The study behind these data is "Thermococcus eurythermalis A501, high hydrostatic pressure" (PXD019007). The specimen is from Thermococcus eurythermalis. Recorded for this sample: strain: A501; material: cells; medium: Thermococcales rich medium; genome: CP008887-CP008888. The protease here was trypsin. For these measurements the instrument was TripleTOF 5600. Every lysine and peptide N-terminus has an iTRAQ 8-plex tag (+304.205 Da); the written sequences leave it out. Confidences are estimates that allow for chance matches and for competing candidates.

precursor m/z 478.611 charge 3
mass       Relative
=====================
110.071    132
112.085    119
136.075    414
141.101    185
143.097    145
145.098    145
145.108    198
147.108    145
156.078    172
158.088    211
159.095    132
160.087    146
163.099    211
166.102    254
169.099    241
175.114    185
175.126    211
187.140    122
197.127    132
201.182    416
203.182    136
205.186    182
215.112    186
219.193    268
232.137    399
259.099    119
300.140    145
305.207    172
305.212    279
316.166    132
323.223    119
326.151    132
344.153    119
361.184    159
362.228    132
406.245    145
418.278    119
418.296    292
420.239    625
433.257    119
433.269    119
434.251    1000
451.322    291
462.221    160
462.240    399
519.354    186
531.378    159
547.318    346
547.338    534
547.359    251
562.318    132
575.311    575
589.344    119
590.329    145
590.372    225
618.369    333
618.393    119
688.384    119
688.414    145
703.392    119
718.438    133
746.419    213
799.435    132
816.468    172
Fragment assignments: 215.112 y2-NH3+, 232.137 y2+, 305.212 cleaved tag, 344.153 y3-NH3+, 361.184 y3+, 434.251 b1+, 462.240 y4+, 519.354 a2+, 547.338 b2+, 575.311 y5+, 590.372 a3+, 618.369 b3+, 799.435 y7-NH3+, 816.468 y7+
Leading candidate: ELAQILTEGR [99%]
Monoisotopic mass: 1432.8192 Da | Explained intensity: 34% | Bond coverage: 7 of 9 | Protein: Peptidase (TEU_00545, A0A097QR49) | Protein positions: 214-223 | Neutral mass: 1432.811 Da